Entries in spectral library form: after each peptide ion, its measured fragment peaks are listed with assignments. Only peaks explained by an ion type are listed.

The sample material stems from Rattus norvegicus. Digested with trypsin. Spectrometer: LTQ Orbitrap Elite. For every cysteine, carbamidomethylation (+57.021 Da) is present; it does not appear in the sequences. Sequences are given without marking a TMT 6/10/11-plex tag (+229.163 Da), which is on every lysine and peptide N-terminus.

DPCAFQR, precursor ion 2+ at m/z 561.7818
101.071 <9> imm Q
112.087 <6> imm R-NH3
120.081 <26> imm F
158.092 <12> y1-NH3
175.119 <55> y1
230.170 <100> tag ion
286.150 <9> y2-NH3
317.202 <5> a1
329.128 <10> PCA internal
345.197 <52> b1
574.285 <5> a3
602.280 <10> b3
645.324 <12> a4
673.317 <23> b4
681.315 <5> y5
761.338 <7> y6-NH3
778.366 <88> y6
820.388 <8> b5
Probability correct: 99%

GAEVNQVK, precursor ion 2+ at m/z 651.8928
230.170 <100> tag ion
287.192 <15> b1
358.229 <16> b2
376.276 <66> y1
475.345 <23> y2
487.271 <55> b3
558.348 <14> a4
586.342 <25> b4
603.406 <14> y3
642.890 <12> prec-H2O²⁺
643.388 <19> prec-NH3²⁺
700.387 <22> b5
717.452 <23> y4
816.523 <18> y5
828.439 <37> b6
927.510 <26> b7
Probability correct: 99%

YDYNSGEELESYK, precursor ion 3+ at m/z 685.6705
102.055 <49> imm E
136.076 <33> imm Y
187.071 <17> GE internal
215.139 <13> EL-CO internal
230.170 <85> tag ion
241.082 <9> EE-H2O internal
243.134 <10> EL internal
259.093 <7> EE internal
274.104 <8> SGE internal
376.276 <100> y1
393.233 <11> b1
508.261 <38> b2
539.339 <41> y2
626.371 <84> y3
643.333 <7> a3
737.403 <19> y4-H2O
755.414 <50> y4
785.366 <35> b4
868.497 <16> y5
872.398 <23> b5
929.424 <24> b6
1030.469 <10> a7
1058.464 <37> b7
1159.517 <12> a8
1187.506 <45> b8
Probability correct: 99%